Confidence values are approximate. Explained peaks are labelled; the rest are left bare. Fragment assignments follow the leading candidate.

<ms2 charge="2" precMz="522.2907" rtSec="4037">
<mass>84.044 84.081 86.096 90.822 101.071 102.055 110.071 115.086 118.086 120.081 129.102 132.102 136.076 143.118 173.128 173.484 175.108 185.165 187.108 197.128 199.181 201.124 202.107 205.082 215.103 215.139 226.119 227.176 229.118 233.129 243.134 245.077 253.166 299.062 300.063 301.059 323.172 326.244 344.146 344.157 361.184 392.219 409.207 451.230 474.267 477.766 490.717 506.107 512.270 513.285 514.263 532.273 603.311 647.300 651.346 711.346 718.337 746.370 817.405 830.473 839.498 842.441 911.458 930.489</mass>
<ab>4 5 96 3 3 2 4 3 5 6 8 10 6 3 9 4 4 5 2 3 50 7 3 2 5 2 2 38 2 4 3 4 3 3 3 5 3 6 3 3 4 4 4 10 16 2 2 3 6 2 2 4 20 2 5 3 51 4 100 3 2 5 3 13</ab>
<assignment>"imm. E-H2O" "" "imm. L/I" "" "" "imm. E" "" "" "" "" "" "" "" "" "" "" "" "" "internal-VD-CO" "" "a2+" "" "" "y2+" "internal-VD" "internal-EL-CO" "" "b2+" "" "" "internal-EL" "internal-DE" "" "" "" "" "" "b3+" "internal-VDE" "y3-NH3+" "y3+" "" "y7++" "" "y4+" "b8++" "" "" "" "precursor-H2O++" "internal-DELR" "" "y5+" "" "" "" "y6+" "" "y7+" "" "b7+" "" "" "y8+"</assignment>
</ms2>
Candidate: LLVDELRDA [near certain, 99%]
Modifications: none
Monoisotopic mass: 1042.5659 Da
Bond coverage: 8 of 8
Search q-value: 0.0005
Protein match: ADP-ribosylation factor 4 (ARF4, P18085)
Species: Homo sapiens
Observed mass: 1042.567 Da

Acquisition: Source organism: Homo sapiens. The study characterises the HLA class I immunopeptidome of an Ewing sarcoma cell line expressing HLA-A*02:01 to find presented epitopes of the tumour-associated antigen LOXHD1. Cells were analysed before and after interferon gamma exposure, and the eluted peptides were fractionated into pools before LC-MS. Sample conditions: run type: fraction series; strain: SK-N-MC expressing HLA-A*02:01; material: cells; health: Ewing sarcoma; treatment: interferon gamma; dose: 100 IU/mL; time: 24 h; extract: HLA class I peptides (bb7.2 immunoprecipitation); fraction: 1. Digestion protocol: none (no protease). Spectra were recorded on Orbitrap Fusion using HCD fragmentation.